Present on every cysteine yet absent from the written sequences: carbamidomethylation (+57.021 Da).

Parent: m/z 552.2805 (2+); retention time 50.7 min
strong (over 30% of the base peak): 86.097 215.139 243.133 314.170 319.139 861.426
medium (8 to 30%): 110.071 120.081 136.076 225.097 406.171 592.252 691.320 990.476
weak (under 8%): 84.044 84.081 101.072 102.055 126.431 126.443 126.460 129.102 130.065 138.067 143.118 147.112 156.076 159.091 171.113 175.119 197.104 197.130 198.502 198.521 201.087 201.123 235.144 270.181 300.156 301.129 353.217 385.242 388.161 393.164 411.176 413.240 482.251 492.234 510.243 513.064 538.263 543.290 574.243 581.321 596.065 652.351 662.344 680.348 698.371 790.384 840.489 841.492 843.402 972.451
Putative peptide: IEAVVWSHY, very strong, 99%
Theoretical neutral mass: 1102.5447 Da
Backbone bonds with an ion: 7 of 8
Organism: Sordaria macrospora
Measured neutral mass: 1102.546 Da
Peptide ends: one end was not made by the enzyme
Residues the ladder does not order: H8-Y9
Peak annotations: immonium E-H2O at 84.044, immonium L/I at 86.097, immonium E at 102.055, immonium H at 110.071, immonium Y at 136.076, int. AV-CO at 143.118, immonium W at 159.091, int. AV at 171.113, int. SH-CO at 197.104, int. EA at 201.087, a(2) at 215.139, int. SH at 225.097, b(2) at 243.133, int. AVV at 270.181, int. EAV at 300.156, y(2)-H2O at 301.129, b(3) at 314.170, y(2) at 319.139, a(4) at 385.242, y(3)-H2O at 388.161, int. WSH-H2O at 393.164, y(3) at 406.171, int. WSH at 411.176, b(4) at 413.240, int. VWSH at 510.243, y(4)-H2O at 574.243, y(4) at 592.252, y(5) at 691.320, y(6) at 790.384, y(7) at 861.426, y(8)-H2O at 972.451, y(8) at 990.476

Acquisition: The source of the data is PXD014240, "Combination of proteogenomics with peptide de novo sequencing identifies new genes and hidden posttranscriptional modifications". Taxonomy: Sordaria macrospora. Sample details: strain: R19027 (wild type); genotype: wild type; genome: PRJNA391581; material: mycelium; time: 7 days; medium: BMM liquid medium; method: trypsin digestion, pH 8. Protease used: trypsin.